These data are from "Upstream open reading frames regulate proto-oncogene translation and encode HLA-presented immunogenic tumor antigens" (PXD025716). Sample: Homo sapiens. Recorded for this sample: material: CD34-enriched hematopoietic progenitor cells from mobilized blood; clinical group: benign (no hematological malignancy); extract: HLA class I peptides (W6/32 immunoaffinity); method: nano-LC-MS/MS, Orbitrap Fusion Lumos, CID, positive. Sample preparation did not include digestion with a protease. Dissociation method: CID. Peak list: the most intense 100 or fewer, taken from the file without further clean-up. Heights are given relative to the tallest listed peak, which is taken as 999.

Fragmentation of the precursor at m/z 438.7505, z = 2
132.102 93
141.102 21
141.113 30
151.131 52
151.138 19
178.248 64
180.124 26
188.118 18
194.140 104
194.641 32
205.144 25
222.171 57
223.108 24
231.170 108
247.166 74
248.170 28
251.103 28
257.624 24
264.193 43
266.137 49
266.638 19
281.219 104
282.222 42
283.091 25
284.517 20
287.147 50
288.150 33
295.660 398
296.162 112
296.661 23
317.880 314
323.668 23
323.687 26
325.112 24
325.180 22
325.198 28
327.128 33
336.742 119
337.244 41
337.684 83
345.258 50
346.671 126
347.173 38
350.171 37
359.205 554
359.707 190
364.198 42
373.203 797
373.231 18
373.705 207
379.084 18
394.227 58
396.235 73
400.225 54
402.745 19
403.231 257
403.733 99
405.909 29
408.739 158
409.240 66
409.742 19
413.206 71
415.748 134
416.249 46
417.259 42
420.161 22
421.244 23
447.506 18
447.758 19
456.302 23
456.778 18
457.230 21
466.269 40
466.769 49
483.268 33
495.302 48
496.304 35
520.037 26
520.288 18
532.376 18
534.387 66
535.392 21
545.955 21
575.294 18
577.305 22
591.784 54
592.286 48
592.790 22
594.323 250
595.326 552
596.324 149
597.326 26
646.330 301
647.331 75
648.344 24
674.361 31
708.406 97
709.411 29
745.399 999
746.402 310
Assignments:
132.102 → y1
231.170 → y2
708.406 → y6
403.231 → y7 2+
396.235 → b4
483.268 → b5
646.330 → b6
323.668 → b6 2+
745.399 → b7
373.203 → b7 2+
364.198 → b7-H2O 2+
141.102 → a2
325.198 → internal PAR
350.171 → internal SYV
575.294 → internal PARSY
674.361 → internal PARSYV
373.705 → b7 2+ isotope
403.733 → y7 2+ isotope
647.331 → b6 isotope
709.411 → y6 isotope
746.402 → b7 isotope
Best match: APARSYVL
Estimated probability: 99%
Chemical formula: C40H65N11O11; Calculated mass: 875.4865 Da; Precursor mass error: -0.1 ppm; Matched intensity: 40%; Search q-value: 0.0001; Source protein: Membrane-bound acylglycerophosphatidylinositol O-acyltransferase MBOAT7 (MBOAT7, Q96N66); Taxon: Homo sapiens; Neutral mass: 875.486 Da; Order not shown by the fragments: A3-R4